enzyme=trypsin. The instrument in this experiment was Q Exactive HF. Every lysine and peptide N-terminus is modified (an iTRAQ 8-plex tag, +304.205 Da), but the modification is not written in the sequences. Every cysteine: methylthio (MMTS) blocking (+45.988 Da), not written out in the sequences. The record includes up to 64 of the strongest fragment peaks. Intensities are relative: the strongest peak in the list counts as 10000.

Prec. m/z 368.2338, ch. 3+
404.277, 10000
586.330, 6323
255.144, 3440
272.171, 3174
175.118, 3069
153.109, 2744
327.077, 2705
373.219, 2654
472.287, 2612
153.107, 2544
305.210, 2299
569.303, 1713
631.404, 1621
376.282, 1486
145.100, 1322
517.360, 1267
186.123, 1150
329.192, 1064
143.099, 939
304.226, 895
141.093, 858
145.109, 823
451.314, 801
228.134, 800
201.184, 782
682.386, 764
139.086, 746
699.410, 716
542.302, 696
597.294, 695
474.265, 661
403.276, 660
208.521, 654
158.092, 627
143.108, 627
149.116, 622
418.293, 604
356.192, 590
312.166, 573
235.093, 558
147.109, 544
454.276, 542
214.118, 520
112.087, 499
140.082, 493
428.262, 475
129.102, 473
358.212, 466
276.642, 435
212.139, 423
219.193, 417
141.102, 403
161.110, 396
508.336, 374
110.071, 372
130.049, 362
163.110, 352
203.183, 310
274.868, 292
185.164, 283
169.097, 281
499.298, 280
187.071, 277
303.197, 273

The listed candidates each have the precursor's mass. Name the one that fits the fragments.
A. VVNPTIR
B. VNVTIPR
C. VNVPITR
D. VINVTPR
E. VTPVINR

VINVTPR, listed as D.

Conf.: secure, 99%
Peak assignments: 175.118: y1 +R, 272.171: y2 +P, 373.219: y3 +T, 472.287: y4 +V, 586.330: y5 +N, 699.410: y6 +I, 404.277: b1 +V, 517.360: b2 +I, 631.404: b3 +N, 158.092: y1-17, 255.144: y2-17, 356.192: y3-17, 454.276: y4-18, 228.134: y4-17^2+, 569.303: y5-17, 682.386: y6-17, 376.282: a1, 186.123: int. NV-28, 214.118: int. NV, 112.087: immonium R-17, 305.210: cleaved tag